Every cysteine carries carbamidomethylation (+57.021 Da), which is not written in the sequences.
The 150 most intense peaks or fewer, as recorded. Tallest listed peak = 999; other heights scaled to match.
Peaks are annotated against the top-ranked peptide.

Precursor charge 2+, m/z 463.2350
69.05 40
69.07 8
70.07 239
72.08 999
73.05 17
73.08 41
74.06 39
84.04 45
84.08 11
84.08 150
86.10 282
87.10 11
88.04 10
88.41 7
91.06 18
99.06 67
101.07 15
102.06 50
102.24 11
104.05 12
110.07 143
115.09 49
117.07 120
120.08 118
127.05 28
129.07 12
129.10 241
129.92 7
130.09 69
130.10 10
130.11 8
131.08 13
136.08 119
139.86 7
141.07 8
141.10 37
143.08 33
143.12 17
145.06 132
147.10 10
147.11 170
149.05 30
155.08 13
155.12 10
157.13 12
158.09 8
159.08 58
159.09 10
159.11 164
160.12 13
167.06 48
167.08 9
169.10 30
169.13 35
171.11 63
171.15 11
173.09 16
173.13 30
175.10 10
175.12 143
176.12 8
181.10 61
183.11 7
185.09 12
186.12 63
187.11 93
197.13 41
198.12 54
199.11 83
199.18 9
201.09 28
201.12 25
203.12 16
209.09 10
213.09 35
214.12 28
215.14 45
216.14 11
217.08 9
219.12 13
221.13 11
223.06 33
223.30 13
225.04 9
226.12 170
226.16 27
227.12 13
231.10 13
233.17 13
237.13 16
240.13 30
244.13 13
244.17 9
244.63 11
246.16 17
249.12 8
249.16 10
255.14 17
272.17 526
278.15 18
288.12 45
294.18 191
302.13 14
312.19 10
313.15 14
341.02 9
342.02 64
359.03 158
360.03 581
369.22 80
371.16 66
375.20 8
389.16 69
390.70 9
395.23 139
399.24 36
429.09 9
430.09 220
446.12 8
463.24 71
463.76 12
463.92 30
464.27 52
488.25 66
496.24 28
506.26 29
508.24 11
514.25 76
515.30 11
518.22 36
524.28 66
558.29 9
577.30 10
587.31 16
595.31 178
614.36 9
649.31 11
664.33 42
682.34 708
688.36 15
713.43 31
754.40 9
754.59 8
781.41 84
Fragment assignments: 72.08 V immonium; 73.08 V immonium isotope; 74.06 T immonium; 84.04 E-H2O immonium; 84.08 K-NH3 immonium; 102.06 E immonium; 117.07 a(2); 120.08 F immonium; 127.05 b(2)-H2O; 129.10 y(1)-H2O; 130.09 y(1)-NH3; 145.06 b(2); 147.11 y(1); 216.14 a(3); 226.12 b(3)-H2O; 227.12 b(3)-H2O isotope; 244.13 b(3); 288.12 int. SAE; 294.18 y(2); 302.13 int. AET; 313.15 b(4)-H2O; 389.16 int. SAET; 395.23 y(3); 506.26 y(4)-H2O; 524.28 y(4); 577.30 y(5)-H2O; 595.31 y(5); 664.33 y(6)-H2O; 682.34 y(6); 781.41 y(7)
Top candidate: GSVSAETFK - 0.99
Chemical formula: C40H64N10O15; Calculated monoisotopic mass: 924.4553 Da; Mass error: +0.2 ppm; Cleavages seen: 7 of 8; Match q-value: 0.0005; Protein: 60S ribosomal protein L27 (SMACR_02509, A0A8S8ZN93); Taxon: Sordaria macrospora; Observed mass: 924.455 Da; Order not fixed by the main ion series: G1-S2

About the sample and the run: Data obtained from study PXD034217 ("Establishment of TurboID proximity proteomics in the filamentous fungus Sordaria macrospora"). Origin (species): Sordaria macrospora. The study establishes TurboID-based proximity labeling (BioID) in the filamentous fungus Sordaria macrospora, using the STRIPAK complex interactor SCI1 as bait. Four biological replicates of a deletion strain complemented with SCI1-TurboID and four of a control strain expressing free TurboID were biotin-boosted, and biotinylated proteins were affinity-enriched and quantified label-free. The sample: material: mycelium; medium: Sordaria Westergaard's medium with 50 nM biotin and 40 mg/L arginine; time: 4 days growth; treatment: biotin boost 10 µM, 30 min; extract: biotin affinity purification (Strep-Tactin). The digesting enzyme was trypsin. The instrument in this experiment was Q Exactive HF. Fragments with a clear isotope pattern were recalculated as singly charged ions.